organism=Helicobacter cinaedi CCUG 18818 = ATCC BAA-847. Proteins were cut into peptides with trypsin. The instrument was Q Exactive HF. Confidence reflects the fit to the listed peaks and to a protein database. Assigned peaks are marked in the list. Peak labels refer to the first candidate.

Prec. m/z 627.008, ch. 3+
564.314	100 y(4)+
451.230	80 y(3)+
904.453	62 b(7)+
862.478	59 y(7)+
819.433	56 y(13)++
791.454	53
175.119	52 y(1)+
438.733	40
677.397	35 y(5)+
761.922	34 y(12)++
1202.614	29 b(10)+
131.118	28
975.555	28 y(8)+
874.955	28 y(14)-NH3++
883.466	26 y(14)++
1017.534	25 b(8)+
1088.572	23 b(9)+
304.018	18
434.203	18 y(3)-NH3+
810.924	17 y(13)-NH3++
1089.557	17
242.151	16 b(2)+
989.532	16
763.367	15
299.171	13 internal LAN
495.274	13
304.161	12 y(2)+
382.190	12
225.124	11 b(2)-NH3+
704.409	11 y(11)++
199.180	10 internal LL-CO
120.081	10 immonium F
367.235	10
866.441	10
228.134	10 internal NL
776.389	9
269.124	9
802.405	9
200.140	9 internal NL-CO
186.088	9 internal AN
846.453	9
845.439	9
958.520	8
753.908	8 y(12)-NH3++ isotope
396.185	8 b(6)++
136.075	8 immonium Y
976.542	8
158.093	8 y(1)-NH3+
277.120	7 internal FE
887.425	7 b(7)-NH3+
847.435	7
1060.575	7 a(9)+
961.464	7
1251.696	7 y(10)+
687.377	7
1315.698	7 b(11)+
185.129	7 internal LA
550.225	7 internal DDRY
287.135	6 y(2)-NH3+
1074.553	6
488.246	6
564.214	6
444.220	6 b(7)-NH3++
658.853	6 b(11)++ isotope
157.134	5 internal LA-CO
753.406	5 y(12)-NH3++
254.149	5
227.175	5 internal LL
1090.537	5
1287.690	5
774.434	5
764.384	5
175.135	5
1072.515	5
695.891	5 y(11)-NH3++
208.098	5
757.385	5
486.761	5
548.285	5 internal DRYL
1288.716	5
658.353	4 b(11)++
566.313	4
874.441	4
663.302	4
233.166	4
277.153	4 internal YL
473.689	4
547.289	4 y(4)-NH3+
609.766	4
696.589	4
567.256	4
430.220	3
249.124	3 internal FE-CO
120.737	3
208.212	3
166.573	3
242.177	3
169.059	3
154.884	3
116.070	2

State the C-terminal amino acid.
R, that is, arginine.

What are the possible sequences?
LQDDRYLLANLIFER
Confidence: confident

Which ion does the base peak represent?
m/z 564.314 is labelled y(4)+, which refers to the last 4 residues (IFER), charge 1+.

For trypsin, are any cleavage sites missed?
The number of missed sites is 1: after R5.

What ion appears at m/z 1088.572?
That peak, m/z 1088.572, is b(9)+: the first 9 residues (LQDDRYLLA), charge 1+.

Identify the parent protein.
DNA-directed RNA polymerase subunit omega (rpoZ, A0AAI8QG58), residues 17 to 31.